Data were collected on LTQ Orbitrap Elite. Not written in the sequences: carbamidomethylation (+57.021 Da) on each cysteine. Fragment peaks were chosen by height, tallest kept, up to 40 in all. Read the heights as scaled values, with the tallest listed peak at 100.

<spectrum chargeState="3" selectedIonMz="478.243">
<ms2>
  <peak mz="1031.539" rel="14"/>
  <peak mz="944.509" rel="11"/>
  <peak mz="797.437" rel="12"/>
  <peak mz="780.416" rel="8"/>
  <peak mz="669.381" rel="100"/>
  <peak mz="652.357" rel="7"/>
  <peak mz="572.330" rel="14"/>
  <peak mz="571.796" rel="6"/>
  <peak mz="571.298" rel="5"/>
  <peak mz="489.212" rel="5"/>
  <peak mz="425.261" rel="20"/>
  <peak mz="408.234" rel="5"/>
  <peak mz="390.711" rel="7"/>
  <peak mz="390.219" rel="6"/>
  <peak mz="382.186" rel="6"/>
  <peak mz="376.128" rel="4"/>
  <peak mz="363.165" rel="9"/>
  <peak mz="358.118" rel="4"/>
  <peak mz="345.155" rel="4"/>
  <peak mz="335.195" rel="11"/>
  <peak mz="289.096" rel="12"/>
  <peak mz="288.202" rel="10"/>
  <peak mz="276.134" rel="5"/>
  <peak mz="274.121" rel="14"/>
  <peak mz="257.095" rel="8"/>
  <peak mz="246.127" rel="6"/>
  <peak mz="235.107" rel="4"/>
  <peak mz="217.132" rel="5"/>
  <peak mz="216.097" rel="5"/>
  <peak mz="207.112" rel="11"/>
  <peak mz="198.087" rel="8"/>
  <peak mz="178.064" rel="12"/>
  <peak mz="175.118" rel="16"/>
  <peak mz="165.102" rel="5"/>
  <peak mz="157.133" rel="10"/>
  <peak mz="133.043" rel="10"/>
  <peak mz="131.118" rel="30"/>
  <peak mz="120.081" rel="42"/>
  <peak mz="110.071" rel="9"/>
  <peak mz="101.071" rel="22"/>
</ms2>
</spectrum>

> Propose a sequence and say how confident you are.
LCQSFQPFHIR
Confidence: 99%

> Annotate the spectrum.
[(101.071, "imm(Q)"), (110.071, "imm(H)"), (120.081, "imm(F)"), (133.043, "imm(C(cam))"), (175.118, "y1"), (198.087, "int QS-18"), (207.112, "int SF-28"), (216.097, "int QS"), (235.107, "int SF"), (246.127, "a2"), (274.121, "b2"), (276.134, "int FQ"), (288.202, "y2"), (289.096, "int CQ"), (335.195, "y5^2+"), (345.155, "int QSF-18"), (358.118, "int CQS-18"), (363.165, "int QSF"), (376.128, "int CQS"), (382.186, "int PFH"), (390.711, "y6-17^2+"), (408.234, "y3-17"), (425.261, "y3"), (489.212, "b4"), (571.298, "y9-18^2+"), (571.796, "y9-18^2+ M+1"), (572.330, "y4"), (652.357, "y5-17"), (669.381, "y5"), (780.416, "y6-17"), (797.437, "y6"), (944.509, "y7"), (1031.539, "y8")]

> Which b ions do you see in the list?
b2 and b4.